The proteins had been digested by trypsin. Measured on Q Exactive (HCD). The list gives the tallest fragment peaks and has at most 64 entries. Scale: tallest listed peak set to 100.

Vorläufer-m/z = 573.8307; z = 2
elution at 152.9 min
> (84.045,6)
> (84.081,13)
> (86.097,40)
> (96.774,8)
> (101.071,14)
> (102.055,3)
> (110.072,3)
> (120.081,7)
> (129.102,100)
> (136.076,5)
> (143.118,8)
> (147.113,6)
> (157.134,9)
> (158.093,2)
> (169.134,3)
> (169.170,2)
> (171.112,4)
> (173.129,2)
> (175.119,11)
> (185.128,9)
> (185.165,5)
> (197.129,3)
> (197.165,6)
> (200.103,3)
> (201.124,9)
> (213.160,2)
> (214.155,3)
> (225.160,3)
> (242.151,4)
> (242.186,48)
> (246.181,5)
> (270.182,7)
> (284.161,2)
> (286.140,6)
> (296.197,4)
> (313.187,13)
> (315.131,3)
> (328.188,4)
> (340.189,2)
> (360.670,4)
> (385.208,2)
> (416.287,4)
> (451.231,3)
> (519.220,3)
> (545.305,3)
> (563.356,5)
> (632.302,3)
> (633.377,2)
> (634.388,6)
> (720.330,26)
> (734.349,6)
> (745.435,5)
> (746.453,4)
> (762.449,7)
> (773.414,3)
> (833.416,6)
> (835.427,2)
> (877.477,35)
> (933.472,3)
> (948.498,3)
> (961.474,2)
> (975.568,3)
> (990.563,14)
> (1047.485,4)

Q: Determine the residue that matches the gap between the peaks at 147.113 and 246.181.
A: The difference is 99.068, which corresponds to valine (V), residue mass 99.068.

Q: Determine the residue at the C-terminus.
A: Lysine, K.

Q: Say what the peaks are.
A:
147.11,y1
246.18,y2
416.29,y4
563.36,y5
634.39,y6
762.45,y7
877.48,y8
990.56,y9
270.18,b2
385.21,b3
129.10,a1
242.19,a2
143.12,int. GI-28
171.11,int. GI
185.17,int. IV-28
200.10,int. QA
213.16,int. IV
315.13,int. DQA
84.05,imm(Q-17)
84.08,imm(K-17)
86.10,imm(L/I)
101.07,imm(Q)
120.08,imm(F)

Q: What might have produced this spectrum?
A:
1) [Carbamidomethyl]-VLDQAFGIVK, probability 0.90

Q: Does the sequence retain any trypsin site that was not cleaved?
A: Zero.